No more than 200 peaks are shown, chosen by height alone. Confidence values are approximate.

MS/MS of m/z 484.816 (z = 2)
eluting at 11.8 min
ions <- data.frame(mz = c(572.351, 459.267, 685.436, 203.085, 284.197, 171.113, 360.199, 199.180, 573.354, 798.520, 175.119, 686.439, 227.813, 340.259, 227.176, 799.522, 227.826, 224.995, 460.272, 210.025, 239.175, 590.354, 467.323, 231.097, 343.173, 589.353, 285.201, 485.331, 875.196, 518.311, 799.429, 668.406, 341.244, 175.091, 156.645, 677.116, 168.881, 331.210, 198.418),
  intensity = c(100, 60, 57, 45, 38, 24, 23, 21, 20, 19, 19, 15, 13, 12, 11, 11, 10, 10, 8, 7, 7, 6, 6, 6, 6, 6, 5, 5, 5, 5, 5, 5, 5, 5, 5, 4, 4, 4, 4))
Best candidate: GLLLLVGQR (confidence 0.99)
Mods: none | Elemental formula: C44H81N13O11 | Monoisotopic mass: 967.6179 Da | Cleavages seen: 6 of 8 | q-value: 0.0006 | Neutral mass: 967.617 Da | Residues whose order the peaks leave open: G1-L2, G7-Q8
Identified fragments: 171.113 b2 | 175.119 y1 | 199.180 int LL-CO | 227.176 int LL | 284.197 b3 | 285.201 b3 isotope | 340.259 int LLL | 343.173 y3-NH3 | 360.199 y3 | 459.267 y4 | 460.272 y4 isotope | 572.351 y5 | 573.354 y5 isotope | 668.406 y6-NH3 | 685.436 y6 | 686.439 y6 isotope | 798.520 y7 | 799.522 y7 isotope

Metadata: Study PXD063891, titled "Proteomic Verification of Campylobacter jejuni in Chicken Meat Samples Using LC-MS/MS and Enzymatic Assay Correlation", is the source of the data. The sample: material: bacterial colonies isolated from retail chicken meat; medium: selective agar, microaerobic, 37 °C; extract: whole-cell lysate, in-gel trypsin digest. The peptides come from proteins digested with trypsin. Analysis was carried out on Orbitrap Exploris 240.